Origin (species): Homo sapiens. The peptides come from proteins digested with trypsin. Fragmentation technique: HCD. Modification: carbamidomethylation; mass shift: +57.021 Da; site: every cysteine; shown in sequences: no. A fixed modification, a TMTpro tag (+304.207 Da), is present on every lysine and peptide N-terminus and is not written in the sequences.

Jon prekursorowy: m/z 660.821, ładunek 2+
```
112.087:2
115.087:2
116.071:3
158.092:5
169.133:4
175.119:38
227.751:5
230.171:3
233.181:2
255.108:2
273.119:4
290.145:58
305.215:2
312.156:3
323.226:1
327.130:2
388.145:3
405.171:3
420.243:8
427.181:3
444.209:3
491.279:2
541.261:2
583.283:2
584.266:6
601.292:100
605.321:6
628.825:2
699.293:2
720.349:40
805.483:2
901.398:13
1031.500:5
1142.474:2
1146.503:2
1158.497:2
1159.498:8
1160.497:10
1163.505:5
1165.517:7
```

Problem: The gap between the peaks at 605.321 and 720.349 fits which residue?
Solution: For a gap of 115.028, the match is aspartate (D), with residue mass 115.027.

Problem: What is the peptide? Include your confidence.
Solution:
  DANDPVDDR [very strong, 99%]

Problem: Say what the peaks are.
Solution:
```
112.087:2 imm(R-NH3)
115.087:2 ?
116.071:3 ?
158.092:5 y1-NH3
169.133:4 ?
175.119:38 y1
227.751:5 ?
230.171:3 ?
233.181:2 ?
255.108:2 ?
273.119:4 y2-NH3
290.145:58 y2
305.215:2 cleaved tag
312.156:3 int(DPV)
323.226:1 ?
327.130:2 int(NDP)
388.145:3 y3-NH3
405.171:3 y3
420.243:8 b1
427.181:3 int(DPVD)
444.209:3 ?
491.279:2 b2
541.261:2 ?
583.283:2 y5-H2O
584.266:6 y5-NH3
601.292:100 y5
605.321:6 b3
628.825:2 ?
699.293:2 y6-NH3
720.349:40 b4
805.483:2 ?
901.398:13 y8
1031.500:5 b7
1142.474:2 ?
1146.503:2 ?
1158.497:2 ?
1159.498:8 ?
1160.497:10 ?
1163.505:5 ?
1165.517:7 ?
```

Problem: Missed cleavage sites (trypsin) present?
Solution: No site was missed.

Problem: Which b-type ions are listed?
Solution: b1, b2, b3, b4 and b7.